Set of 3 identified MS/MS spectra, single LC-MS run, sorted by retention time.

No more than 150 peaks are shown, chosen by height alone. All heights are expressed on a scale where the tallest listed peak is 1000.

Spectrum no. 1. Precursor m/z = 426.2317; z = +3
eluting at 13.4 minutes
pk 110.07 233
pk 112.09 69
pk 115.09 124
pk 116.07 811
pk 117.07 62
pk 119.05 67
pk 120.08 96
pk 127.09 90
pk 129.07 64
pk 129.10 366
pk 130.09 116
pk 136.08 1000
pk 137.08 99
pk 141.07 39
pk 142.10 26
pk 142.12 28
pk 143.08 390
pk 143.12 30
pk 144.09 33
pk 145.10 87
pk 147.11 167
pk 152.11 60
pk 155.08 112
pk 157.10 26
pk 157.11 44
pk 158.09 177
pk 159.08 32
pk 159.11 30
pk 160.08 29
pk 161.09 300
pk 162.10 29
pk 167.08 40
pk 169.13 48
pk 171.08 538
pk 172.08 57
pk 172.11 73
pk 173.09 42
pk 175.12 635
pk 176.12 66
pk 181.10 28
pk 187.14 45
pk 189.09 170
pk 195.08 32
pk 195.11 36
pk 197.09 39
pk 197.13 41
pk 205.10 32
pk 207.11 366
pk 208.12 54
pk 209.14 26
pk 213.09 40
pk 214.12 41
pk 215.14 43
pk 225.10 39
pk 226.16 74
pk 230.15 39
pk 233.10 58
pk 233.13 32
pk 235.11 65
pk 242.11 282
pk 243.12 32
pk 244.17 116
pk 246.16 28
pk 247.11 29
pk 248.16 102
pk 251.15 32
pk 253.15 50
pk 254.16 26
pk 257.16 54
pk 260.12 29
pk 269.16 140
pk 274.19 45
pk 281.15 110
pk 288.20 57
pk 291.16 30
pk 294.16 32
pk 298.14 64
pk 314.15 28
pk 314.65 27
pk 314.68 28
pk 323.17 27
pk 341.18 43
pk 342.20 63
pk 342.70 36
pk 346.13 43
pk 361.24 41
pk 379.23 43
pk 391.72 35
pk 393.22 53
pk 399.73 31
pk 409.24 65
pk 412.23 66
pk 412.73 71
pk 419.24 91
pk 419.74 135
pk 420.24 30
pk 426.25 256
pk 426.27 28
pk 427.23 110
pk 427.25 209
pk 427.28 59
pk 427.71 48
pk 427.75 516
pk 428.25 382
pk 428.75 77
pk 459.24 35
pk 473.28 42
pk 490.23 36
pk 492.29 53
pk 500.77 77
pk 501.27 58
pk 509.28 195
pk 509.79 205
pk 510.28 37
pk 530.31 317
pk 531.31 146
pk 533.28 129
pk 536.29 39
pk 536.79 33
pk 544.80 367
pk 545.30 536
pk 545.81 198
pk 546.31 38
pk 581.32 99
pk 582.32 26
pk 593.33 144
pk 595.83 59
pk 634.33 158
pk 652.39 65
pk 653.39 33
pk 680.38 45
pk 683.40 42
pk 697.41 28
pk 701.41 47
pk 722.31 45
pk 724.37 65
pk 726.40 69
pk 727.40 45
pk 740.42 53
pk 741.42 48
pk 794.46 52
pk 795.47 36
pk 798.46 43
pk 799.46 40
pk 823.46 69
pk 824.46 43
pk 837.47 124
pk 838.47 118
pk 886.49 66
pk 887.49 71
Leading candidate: STAYPGR[+14.0157]GAQVR (fairly confident)
Annotation: 112.09 is Imm-R-NH3, 136.08 is Imm-Y, 137.08 is Imm-Y 13C, 157.11 is y1-H2O, 158.09 is y1-NH3, 161.09 is a2, 162.10 is a2 13C, 171.08 is b2-H2O, 172.08 is b2-H2O 13C, 175.12 is y1, 176.12 is y1 13C, 189.09 is b2, 242.11 is b3-H2O, 243.12 is b3-H2O 13C, 257.16 is y2-NH3, 260.12 is b3, 274.19 is y2, 342.20 is y6-NH3(2+), 342.70 is y6-NH3(2+) 13C, 379.23 is y7(2+), 419.24 is y8-NH3(2+), 473.28 is y4, 500.77 is y9-NH3(2+), 501.27 is y9-NH3(2+) 13C, 509.28 is y9(2+), 509.79 is y9(2+) 13C, 510.28 is y9(2+) 13C2, 530.31 is y5, 531.31 is y5 13C, 536.29 is y10-NH3(2+), 536.79 is y10-NH3(2+) 13C, 544.80 is y10(2+), 581.32 is internal PGR[+14.0157]GAQ, 582.32 is internal PGR[+14.0157]GAQ 13C, 683.40 is y6-NH3, 740.42 is y7-NH3, 741.42 is y7-NH3 13C, 837.47 is y8-NH3, 838.47 is y8-NH3 13C

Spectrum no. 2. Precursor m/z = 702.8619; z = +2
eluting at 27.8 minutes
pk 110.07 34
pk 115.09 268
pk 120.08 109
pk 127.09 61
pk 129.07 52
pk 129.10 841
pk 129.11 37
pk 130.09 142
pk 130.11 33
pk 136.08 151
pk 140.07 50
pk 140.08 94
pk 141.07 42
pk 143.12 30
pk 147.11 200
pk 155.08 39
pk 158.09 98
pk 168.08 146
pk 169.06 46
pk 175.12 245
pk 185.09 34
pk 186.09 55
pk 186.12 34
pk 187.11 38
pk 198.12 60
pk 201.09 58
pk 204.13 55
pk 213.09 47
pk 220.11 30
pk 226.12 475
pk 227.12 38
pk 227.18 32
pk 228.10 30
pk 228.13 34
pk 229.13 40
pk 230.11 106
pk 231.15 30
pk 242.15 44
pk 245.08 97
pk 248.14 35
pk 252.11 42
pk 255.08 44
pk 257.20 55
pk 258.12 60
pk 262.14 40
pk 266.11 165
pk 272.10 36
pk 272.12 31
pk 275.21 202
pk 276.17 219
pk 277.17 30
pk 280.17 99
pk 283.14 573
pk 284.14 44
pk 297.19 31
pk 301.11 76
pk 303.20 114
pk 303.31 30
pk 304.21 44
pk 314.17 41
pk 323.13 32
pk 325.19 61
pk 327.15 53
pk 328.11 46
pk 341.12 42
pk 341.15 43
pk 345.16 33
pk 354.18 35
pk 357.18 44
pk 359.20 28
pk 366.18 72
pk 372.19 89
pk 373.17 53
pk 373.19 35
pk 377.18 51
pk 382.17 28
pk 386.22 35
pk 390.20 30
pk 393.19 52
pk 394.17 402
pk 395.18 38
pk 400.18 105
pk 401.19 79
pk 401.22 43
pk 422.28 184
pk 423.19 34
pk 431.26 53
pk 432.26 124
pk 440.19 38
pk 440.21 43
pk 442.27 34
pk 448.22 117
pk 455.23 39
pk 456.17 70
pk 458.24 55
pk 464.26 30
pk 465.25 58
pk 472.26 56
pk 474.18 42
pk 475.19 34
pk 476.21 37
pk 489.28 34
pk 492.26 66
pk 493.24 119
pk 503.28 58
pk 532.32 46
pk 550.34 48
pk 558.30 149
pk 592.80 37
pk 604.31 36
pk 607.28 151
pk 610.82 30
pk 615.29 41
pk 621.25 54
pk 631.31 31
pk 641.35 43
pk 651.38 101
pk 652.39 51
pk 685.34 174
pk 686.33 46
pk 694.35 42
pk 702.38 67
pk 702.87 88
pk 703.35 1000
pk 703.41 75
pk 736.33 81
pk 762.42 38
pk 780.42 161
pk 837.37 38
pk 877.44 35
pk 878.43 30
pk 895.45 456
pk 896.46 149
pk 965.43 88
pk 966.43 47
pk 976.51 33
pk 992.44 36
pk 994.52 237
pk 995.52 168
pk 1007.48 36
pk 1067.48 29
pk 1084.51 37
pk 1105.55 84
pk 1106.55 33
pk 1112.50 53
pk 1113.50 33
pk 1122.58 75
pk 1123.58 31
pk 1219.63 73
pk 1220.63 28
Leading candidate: QGPQVDETQFKK (confident)
Annotation: 120.08 is Imm-F, 127.09 is internal GP-CO, 129.10 is y1-H2O, 130.09 is y1-NH3, 130.11 is y1-H2O 13C, 147.11 is y1, 155.08 is internal GP, 158.09 is a2, 168.08 is b2-H2O, 169.06 is b2-NH3, 186.09 is b2, 198.12 is internal PQ-CO, 226.12 is internal PQ, 227.12 is internal PQ 13C, 228.13 is internal QV, 230.11 is internal TQ, 245.08 is internal DE, 257.20 is y2-H2O, 266.11 is b3-NH3, 275.21 is y2, 276.17 is internal FK, 277.17 is internal FK 13C, 283.14 is b3, 284.14 is b3 13C, 325.19 is internal PQV, 377.18 is internal TQF, 393.19 is b4-H2O, 394.17 is b4-NH3, 395.18 is b4-NH3 13C, 422.28 is y3, 440.21 is internal PQVD, 474.18 is internal DETQ, 492.26 is b5-H2O, 493.24 is b5-NH3, 532.32 is y4-H2O, 550.34 is y4, 607.28 is b6-H2O, 651.38 is y5, 652.39 is y5 13C, 694.35 is precursor-NH3(2+), 736.33 is b7-H2O, 762.42 is y6-H2O, 780.42 is y6, 837.37 is b8-H2O, 877.44 is y7-H2O, 878.43 is y7-NH3, 895.45 is y7, 896.46 is y7 13C, 965.43 is b9-H2O, 966.43 is b9-H2O 13C, 976.51 is y8-H2O, 994.52 is y8, 995.52 is y8 13C, 1105.55 is y9-NH3, 1106.55 is y9-NH3 13C, 1112.50 is b10-H2O, 1113.50 is b10-H2O 13C, 1122.58 is y9, 1123.58 is y9 13C, 1219.63 is y10, 1220.63 is y10 13C

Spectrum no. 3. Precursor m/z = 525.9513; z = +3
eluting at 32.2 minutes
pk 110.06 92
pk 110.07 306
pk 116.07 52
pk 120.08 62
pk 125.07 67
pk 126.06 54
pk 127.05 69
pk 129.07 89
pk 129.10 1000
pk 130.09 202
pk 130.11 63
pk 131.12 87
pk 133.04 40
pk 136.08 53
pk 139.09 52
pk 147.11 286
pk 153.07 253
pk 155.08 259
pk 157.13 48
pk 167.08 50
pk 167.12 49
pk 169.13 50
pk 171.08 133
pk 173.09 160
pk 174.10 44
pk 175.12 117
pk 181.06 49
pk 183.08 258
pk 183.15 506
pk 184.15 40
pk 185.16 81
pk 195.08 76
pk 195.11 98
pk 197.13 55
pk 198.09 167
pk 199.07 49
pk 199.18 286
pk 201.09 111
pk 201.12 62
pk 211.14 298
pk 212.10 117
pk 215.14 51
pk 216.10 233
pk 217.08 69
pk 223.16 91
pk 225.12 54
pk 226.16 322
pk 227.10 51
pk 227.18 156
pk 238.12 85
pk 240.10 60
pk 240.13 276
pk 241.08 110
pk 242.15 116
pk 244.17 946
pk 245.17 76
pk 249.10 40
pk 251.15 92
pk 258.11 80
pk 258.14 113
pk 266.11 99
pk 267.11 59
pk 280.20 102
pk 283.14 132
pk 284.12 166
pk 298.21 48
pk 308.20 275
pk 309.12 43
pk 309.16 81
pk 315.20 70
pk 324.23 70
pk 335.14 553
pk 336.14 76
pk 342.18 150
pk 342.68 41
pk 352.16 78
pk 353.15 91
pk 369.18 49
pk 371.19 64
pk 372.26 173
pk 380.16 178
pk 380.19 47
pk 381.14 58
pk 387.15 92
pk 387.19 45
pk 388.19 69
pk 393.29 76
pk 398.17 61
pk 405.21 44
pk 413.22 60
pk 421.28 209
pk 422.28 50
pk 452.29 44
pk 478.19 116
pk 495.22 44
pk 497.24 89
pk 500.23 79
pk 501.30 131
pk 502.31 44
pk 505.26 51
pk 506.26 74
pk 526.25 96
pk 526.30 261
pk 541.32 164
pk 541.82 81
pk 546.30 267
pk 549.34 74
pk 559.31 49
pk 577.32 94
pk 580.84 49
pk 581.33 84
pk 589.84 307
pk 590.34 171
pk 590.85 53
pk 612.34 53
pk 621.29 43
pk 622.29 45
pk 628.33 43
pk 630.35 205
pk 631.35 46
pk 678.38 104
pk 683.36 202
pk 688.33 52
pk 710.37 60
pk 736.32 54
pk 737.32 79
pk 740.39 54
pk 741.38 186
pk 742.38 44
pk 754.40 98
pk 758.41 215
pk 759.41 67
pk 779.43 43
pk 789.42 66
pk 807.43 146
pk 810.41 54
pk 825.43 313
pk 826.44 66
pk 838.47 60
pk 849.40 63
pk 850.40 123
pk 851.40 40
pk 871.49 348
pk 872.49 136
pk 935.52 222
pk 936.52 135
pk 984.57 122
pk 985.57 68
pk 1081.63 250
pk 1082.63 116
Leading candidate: EAT[-18.0106]NPPIIQEEKPK (fairly confident) or E[-18.0106]ATNPPIIQEEKPK (doubtful)
Annotation under the best match: 129.10 is y1-H2O, 130.09 is y1-NH3, 130.11 is y1-H2O 13C, 147.11 is y1, 173.09 is a2, 174.10 is a2 13C, 183.08 is b2-H2O, 201.09 is b2, 226.16 is y2-H2O, 242.15 is y4-H2O(2+), 244.17 is y2, 245.17 is y2 13C, 266.11 is b3-H2O, 284.12 is b3, 308.20 is internal PPI, 309.16 is internal NPP, 324.23 is internal PII, 369.18 is internal EEK-H2O, 371.19 is y6-NH3(2+), 372.26 is y3, 380.16 is b4-H2O, 381.14 is b4-NH3, 387.15 is internal QEE, 387.19 is internal EEK, 398.17 is b4, 421.28 is internal PPII, 422.28 is internal PPII 13C, 452.29 is internal PIIQ, 478.19 is b5-NH3, 495.22 is b5, 500.23 is internal IQEE, 501.30 is y4, 502.31 is y4 13C, 541.32 is y9(2+), 541.82 is y9(2+) 13C, 549.34 is internal PPIIQ, 580.84 is y10-H2O(2+), 581.33 is y10-NH3(2+), 589.84 is y10(2+), 590.34 is y10(2+) 13C, 590.85 is y10(2+) 13C2, 612.34 is y5-H2O, 630.35 is y5, 631.35 is y5 13C, 678.38 is internal PPIIQE, 688.33 is b7-NH3, 710.37 is internal PIIQEE, 740.39 is y6-H2O, 741.38 is y6-NH3, 742.38 is y6-NH3 13C, 758.41 is y6, 759.41 is y6 13C, 871.49 is y7, 872.49 is y7 13C, 984.57 is y8, 985.57 is y8 13C, 1081.63 is y9, 1082.63 is y9 13C

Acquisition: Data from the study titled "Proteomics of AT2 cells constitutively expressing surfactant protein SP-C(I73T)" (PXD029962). Origin (species): Mus musculus. Proteomic comparison of isolated lung alveolar type 2 cells from postnatal day 21 mice. Mice carry the surfactant protein C I73T knock-in mutation, with or without AT2-specific Emc3 deletion, and are compared with controls. The aim is to see how Emc3 loss changes the proteome altered by the mutation. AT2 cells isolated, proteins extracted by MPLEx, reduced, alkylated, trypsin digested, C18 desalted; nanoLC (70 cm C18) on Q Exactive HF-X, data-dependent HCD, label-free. Recorded for this sample: strain: C57BL/6J; material: isolated lung alveolar type 2 cells; genotype: Sftpc I73T knock-in with Emc3 deletion in AT2 cells (I73T/CreERT;Emc3 flox/flox). Digested with trypsin. MS2 fragmentation method: HCD.